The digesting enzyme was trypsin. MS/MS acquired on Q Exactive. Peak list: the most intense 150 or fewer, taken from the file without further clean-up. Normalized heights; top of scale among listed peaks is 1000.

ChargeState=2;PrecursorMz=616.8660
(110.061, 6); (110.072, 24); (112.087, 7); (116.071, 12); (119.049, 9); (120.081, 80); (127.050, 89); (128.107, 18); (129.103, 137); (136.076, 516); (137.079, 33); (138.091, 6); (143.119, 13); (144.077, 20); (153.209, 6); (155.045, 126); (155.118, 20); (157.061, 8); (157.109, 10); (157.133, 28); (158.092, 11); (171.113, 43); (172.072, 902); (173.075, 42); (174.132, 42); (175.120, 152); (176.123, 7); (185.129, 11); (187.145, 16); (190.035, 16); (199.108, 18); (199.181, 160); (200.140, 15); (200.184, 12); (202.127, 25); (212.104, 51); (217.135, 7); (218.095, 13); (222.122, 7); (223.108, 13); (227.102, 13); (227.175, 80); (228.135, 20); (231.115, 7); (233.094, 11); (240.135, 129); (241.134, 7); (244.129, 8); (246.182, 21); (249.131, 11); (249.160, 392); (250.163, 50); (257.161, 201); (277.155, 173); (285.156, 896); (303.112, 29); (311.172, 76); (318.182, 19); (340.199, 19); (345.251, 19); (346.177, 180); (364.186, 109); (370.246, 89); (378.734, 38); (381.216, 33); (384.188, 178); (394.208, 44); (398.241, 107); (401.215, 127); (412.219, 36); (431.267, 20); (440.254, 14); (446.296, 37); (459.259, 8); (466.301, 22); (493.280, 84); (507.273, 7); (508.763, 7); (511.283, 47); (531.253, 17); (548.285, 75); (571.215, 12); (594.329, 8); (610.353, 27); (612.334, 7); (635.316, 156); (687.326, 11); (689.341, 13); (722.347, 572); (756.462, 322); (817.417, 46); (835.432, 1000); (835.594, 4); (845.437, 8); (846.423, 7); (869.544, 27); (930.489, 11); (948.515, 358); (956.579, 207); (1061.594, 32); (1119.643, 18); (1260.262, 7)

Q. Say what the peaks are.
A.
y2 246.18
y3 345.25
y4 446.30
y7 756.46
y7(2+) 378.73
y8 869.54
y9 956.58
y10 1119.64
b2 277.16
b3 364.19
y1-H2O 129.10
b3-H2O 346.18
b4-H2O 459.26
a2 249.16
internal PNV 311.17
internal SLPN 412.22
internal PNVTVV 610.35
Imm-Y 136.08
Imm-Y 13C 137.08
a2 13C 250.16

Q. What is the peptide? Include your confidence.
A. LYSLPNVTVVK (almost certain, 99%)

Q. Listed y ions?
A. y2, y3, y4, y7, y8, y9 and y10.